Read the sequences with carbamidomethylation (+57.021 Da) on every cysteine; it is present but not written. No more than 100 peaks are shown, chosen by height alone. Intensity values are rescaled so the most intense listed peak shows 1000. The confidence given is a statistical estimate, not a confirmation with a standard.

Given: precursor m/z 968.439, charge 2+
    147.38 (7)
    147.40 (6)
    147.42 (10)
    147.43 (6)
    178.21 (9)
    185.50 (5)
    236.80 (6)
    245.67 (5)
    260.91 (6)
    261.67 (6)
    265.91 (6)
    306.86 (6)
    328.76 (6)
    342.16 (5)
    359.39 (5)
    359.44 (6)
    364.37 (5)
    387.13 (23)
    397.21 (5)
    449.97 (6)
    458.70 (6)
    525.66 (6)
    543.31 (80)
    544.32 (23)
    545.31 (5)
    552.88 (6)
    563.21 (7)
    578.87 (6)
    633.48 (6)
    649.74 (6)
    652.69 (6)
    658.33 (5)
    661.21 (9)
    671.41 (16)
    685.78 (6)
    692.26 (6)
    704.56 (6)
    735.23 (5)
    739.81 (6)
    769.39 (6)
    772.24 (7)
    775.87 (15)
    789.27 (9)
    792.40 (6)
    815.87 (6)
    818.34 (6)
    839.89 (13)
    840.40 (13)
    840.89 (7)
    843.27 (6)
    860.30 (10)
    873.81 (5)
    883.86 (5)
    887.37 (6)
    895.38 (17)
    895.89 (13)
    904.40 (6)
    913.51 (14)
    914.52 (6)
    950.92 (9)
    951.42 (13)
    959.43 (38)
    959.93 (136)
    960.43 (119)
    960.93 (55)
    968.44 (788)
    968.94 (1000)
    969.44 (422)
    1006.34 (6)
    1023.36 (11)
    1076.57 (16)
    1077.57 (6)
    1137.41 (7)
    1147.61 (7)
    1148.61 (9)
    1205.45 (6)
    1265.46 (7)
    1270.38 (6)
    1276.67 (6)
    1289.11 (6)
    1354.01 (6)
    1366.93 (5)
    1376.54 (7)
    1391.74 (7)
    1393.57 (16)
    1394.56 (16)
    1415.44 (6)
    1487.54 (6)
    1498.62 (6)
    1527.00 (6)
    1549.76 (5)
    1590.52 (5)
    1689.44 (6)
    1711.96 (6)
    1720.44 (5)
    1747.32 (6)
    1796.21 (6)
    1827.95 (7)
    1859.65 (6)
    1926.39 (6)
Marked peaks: {"968.94": "prec++ 13C", "968.44": "prec++", "969.44": "prec++ 13C2", "959.93": "prec-NH3++", "960.43": "prec-NH3++ 13C", "543.31": "y5", "960.93": "prec-NH3++ 13C2", "959.43": "prec-H2O++", "387.13": "b3", "544.32": "y5 13C", "895.38": "b15++", "671.41": "y6", "1394.56": "b11 13C", "1076.57": "y9", "1393.57": "b11", "913.51": "y8", "840.40": "y14++ 13C", "895.89": "b15++ 13C", "839.89": "y14++", "1023.36": "b8", "860.30": "b7", "789.27": "b6", "1148.61": "y10 13C", "661.21": "b5", "1137.41": "b9", "840.89": "y14++ 13C2", "1265.46": "b10", "1147.61": "y10", "772.24": "b6-NH3", "1376.54": "b11-NH3", "914.52": "y8 13C", "1077.57": "y9 13C", "843.27": "b7-NH3", "1006.34": "b8-NH3", "397.21": "internal-PGLE", "1549.76": "y13"}
Rank 1: CPECNQAYNQKPGLEK [near certain, 99%]
Mods: only the fixed ones
Elemental formula: C80H126N24O28S2
Order not shown by the fragments: C1-P2, C4-N5, P12-E15

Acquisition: Experimental condition: run type: standard. Dissociation method: HCD. These are synthetic peptides, not a digest.